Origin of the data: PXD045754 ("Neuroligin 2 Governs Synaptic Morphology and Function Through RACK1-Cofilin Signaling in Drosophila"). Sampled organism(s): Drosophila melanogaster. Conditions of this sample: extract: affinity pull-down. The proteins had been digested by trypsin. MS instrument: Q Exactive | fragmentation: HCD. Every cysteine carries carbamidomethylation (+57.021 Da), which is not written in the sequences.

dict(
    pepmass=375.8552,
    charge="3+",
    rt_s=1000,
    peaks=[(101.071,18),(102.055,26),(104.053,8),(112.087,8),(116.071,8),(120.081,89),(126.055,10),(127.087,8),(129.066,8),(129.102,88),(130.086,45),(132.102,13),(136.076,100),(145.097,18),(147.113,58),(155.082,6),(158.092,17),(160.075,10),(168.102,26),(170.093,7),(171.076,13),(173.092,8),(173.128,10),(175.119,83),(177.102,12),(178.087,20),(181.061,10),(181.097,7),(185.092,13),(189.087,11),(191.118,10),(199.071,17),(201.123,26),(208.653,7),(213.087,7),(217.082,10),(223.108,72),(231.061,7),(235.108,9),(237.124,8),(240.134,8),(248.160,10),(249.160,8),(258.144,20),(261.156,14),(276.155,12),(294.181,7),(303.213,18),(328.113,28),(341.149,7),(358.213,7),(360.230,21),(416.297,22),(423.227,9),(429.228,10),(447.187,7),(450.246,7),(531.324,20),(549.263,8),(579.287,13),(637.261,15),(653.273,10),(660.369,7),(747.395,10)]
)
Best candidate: SYQSEDLKR [secure]
Chemical formula: C47H76N14O18; Precursor mass error: -2.2 ppm; Share of listed intensity explained: 34%; Bond coverage: 6 of 8; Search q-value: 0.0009; From protein: Angiotensin-converting enzyme (Ance, Q10714); Position in protein: 87-95; Species: Drosophila melanogaster; Precursor neutral mass: 1124.544 Da; Order not shown by the fragments: S1-Q3
Annotated peaks:
101.071	imm. Q
102.055	imm. E
112.087	imm. R-NH3
136.076	imm. Y
158.092	y1-NH3
175.119	y1
208.653	y3^2
223.108	a2
303.213	y2
416.297	y3
429.228	y7-H2O^2
531.324	y4
660.369	y5
747.395	y6